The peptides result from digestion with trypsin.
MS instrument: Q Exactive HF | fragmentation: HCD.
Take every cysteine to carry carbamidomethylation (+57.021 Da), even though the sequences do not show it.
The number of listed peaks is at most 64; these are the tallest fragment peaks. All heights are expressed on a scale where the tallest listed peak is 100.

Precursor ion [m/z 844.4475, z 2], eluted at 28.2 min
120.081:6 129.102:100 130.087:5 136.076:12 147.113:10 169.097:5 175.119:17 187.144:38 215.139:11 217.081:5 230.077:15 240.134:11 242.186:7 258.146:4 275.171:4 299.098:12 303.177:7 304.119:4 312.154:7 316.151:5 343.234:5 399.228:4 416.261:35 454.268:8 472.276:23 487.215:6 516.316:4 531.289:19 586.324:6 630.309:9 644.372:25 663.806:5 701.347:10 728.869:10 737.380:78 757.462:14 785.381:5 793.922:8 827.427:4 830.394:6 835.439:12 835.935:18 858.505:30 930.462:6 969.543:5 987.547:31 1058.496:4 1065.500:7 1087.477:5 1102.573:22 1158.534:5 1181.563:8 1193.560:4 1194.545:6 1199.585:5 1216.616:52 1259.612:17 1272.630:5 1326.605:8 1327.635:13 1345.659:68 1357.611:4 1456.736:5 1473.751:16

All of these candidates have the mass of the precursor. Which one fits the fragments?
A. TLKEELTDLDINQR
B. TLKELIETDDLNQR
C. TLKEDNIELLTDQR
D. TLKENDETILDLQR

Choice D, TLKENDETILDLQR.

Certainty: 0.99
Annotation:
- y1, 175.119
- a2, 187.144
- b2, 215.139
- ND internal, 230.077
- KE-18 internal, 240.134
- LK internal, 242.186
- KE internal, 258.146
- y2, 303.177
- b3, 343.234
- y3, 416.261
- b4-18, 454.268
- b4, 472.276
- KEND internal, 487.215
- y4, 531.289
- b5, 586.324
- y5, 644.372
- b6, 701.347
- y12-17^2, 728.869
- y12^2, 737.380
- y6, 757.462
- y13^2, 793.922
- b7, 830.394
- p-18^2, 835.439
- p-17^2, 835.935
- y7, 858.505
- y8-18, 969.543
- y8, 987.547
- y9, 1102.573
- y10-17, 1199.585
- y10, 1216.616
- b11, 1272.630
- y11, 1345.659
- y12-17, 1456.736
- y12, 1473.751